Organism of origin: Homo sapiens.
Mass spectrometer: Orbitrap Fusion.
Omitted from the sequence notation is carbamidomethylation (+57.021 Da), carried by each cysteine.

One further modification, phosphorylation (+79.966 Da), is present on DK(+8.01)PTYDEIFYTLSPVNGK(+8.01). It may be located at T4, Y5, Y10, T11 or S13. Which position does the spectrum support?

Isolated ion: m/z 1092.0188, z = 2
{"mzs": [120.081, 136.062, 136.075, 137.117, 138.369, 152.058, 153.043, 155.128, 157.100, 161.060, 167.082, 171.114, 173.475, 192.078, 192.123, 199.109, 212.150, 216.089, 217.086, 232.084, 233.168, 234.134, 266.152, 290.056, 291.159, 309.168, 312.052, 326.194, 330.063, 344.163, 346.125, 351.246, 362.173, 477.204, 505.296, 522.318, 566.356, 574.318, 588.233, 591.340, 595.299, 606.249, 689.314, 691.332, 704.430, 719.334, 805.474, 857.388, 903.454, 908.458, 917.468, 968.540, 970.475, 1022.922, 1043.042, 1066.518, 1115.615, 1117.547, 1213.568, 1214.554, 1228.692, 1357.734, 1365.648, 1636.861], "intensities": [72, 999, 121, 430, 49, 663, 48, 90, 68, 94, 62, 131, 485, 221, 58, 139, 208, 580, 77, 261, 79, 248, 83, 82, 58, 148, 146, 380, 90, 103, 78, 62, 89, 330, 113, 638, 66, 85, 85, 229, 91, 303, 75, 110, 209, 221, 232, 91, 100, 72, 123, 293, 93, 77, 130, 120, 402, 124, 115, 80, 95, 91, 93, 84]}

For y6 at 689.314 and b11++ at 691.332, S13 gives a match and placement on T11 gives none. Agreement with y6 at 689.314, b11++ at 691.332 and y8 at 903.454 is found for S13 but not for Y10. The evidence from y9 at 1066.518, b9 at 1117.547 and y10 at 1213.568 fits S13 and not Y5. Position of the modification: S13. Written out: DK(+8.01)PTYDEIFYTLS(+79.97)PVNGK(+8.01).

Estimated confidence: 99%
Peak annotations: imm. F = 120.081, imm. Y = 136.075, y1-H2O = 137.117, y1 = 155.128, internal-PT-CO = 171.114, internal-PT = 199.109, y2 = 212.150, b2-H2O = 234.134, y3-NH3 = 309.168, y3 = 326.194, internal-PTY-H2O = 344.163, internal-PTY = 362.173, internal-PTYD = 477.204, y5-NH3 = 505.296, y5 = 522.318, y6-H3PO4 = 591.340, b5-H2O = 595.299, internal-PTYDE = 606.249, y6 = 689.314, b11++ = 691.332, y7-H3PO4 = 704.430, internal-PTYDEI = 719.334, y8-H3PO4 = 805.474, b7 = 857.388, y8 = 903.454, y16-H3PO4++ = 917.468, y9-H3PO4 = 968.540, b8 = 970.475, parent-H3PO4++ = 1043.042, y9 = 1066.518, y10-H3PO4 = 1115.615, b9 = 1117.547, y10 = 1213.568, y10 isotope = 1214.554, y11-H3PO4 = 1228.692, y12-H3PO4 = 1357.734